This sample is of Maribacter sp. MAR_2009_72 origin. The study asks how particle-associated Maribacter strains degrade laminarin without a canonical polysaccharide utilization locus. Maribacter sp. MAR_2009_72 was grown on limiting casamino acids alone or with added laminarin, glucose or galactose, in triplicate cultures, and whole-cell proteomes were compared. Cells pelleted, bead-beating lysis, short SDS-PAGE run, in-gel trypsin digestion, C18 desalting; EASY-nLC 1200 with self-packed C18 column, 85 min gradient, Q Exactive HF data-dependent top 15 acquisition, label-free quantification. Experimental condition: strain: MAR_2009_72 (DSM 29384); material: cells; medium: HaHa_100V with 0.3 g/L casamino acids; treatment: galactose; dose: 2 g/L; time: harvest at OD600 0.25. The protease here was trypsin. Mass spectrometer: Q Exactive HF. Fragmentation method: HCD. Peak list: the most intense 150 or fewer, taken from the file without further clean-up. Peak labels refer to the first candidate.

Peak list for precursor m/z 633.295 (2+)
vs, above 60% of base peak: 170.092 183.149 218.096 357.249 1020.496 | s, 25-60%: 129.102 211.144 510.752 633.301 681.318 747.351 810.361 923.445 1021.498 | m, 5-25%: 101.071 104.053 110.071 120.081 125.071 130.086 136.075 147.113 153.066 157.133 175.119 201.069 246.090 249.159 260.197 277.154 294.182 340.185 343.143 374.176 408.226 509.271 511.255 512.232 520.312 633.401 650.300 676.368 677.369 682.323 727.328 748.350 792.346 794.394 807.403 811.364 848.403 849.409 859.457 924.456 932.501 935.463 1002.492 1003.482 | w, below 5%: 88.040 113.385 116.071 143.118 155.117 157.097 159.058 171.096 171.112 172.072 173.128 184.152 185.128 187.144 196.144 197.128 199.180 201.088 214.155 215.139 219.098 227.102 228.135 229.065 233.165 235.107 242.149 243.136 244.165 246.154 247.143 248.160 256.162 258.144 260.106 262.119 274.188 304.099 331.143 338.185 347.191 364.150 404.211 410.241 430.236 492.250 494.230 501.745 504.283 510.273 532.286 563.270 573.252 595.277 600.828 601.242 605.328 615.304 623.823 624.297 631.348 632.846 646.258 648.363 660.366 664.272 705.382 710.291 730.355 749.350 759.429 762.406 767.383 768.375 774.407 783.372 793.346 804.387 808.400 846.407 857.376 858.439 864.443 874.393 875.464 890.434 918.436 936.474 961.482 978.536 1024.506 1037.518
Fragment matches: y1 = 147.113, y2 = 294.182, y3 = 408.226, y4 = 509.271, y5 = 624.297, y6 = 681.318, y7 = 810.361, y8 = 923.445, y9 = 1020.496, y9++ = 510.752, b2 = 246.090, b3 = 343.143, y1-H2O = 129.102, y1-NH3 = 130.086, y2-NH3 = 277.154, y7-H2O = 792.346, y9-H2O = 1002.492, y9-H2O++ = 501.745, b2-NH3 = 229.065, a2 = 218.096, PL-CO internal = 183.149, PL internal = 211.144, NF internal = 262.119, PLE internal = 340.185, PLEGD internal = 512.232, D immonium = 88.040, M immonium = 104.053, F immonium = 120.081, PL-CO internal 13C = 184.152, a2 13C = 219.098, y4 13C = 510.273, y9++ 13C = 511.255, y6 13C = 682.323, y7-H2O 13C = 793.346, y7 13C = 811.364, y8 13C = 924.456, y9 13C = 1021.498
Putative peptide: NMPLEGDTNFK, secure, 99%
Modifications: none
Calculated mass: 1264.5758 Da
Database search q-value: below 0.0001
Precursor neutral mass: 1264.575 Da